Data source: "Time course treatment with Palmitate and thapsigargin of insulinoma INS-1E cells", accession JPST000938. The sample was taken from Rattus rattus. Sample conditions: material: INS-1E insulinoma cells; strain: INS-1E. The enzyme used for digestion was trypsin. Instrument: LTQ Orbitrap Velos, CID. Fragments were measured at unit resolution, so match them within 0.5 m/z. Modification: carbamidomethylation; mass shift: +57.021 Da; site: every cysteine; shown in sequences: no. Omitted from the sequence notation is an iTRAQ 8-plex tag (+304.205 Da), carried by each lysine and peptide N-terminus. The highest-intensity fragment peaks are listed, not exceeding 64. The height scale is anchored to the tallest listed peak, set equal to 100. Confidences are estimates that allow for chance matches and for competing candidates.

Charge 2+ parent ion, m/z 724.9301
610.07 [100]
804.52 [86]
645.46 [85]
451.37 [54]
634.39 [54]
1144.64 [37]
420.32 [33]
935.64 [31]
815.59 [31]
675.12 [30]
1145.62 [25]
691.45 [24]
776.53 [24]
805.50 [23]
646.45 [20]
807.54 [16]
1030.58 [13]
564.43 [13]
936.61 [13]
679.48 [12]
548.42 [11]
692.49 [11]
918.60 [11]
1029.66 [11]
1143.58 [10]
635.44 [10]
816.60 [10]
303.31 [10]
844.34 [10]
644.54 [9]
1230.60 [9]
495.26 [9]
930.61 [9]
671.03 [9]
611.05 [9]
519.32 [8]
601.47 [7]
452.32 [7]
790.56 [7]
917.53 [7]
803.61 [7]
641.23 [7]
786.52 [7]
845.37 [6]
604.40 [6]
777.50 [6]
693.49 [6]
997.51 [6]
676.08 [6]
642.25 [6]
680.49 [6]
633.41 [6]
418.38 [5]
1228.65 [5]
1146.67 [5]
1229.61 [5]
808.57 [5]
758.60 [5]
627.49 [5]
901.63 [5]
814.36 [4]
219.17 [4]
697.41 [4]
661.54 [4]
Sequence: DVDGLPPK
Confidence in the match: 99%
Could also be: n/a
Chemical formula: C51[13C]14H109N15[15N]2O19
Theoretical neutral mass: 1447.8496 Da
Intensity explained: 51%
Bond coverage: 7 of 7
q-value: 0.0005
Measured neutral mass: 1447.846 Da
Identified fragments:
- y1, 451.37
- y2, 548.42
- y3, 645.46
- y4, 758.60
- y5, 815.59
- y6, 930.61
- y7, 1029.66
- b1, 420.32
- b2, 519.32
- b3, 634.39
- b4, 691.45
- b5, 804.52
- b6, 901.63
- y3-H2O, 627.49
- b5-H2O, 786.52
- a5, 776.53
- y1 isotope, 452.32
- b3 isotope, 635.44
- y3 isotope, 646.45
- b4 isotope, 692.49
- b5 isotope, 805.50
- y5 isotope, 816.60